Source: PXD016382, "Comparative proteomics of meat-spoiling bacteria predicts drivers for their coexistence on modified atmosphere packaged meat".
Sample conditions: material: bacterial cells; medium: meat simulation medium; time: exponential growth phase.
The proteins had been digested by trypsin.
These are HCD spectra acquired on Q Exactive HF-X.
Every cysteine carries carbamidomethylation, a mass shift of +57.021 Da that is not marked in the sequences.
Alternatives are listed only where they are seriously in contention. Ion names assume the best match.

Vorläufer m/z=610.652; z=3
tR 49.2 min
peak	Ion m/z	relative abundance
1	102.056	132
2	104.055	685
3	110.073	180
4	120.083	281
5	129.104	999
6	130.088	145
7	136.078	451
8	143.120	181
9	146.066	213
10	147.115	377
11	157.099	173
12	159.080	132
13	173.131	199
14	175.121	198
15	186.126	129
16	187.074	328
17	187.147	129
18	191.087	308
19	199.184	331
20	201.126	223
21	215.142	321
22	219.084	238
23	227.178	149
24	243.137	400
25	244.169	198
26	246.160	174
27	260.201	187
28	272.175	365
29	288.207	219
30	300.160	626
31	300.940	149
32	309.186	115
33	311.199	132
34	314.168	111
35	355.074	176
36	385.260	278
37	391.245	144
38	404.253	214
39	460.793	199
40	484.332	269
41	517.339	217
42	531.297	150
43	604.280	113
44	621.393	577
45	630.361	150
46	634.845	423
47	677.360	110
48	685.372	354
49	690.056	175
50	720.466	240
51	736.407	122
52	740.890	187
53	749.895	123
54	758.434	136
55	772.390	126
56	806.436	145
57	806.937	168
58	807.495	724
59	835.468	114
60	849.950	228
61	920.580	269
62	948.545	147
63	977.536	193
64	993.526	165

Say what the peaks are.
147.115 (y1 +K), 260.201 (y2 +L), 391.245 (y3 +M), 634.845 (y11²⁺), 685.372 (y12²⁺ +T), 749.895 (y13²⁺ +E), 806.436 (y14²⁺ +L), 849.950 (y15²⁺ +S), 219.084 (b2 +MS), 129.104 (y1-H2O), 130.088 (y1-NH3), 740.890 (y13-H2O²⁺), 604.280 (b11-H2O²⁺), 191.087 (a2), 102.056 (immonium E), 104.055 (immonium M), 110.073 (immonium H), 806.937 (y14²⁺ 13C)

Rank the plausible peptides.
MSLETPSHENVTIMLK
Posterior probability: 99%

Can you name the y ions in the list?
y1, y2, y3, y11, y12, y13, y14 and y15.

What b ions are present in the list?
b2.

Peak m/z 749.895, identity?
m/z 749.895 corresponds to y13²⁺, i.e. the last 13 residues (ETPSHENVTIMLK), charge 2+.

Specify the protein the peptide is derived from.
DUF1128 domain-containing protein (BTBSAS_10187, A0A2X0QXI1, Brochothrix thermosphacta), residues 1 to 16 (shared; other genes: 1).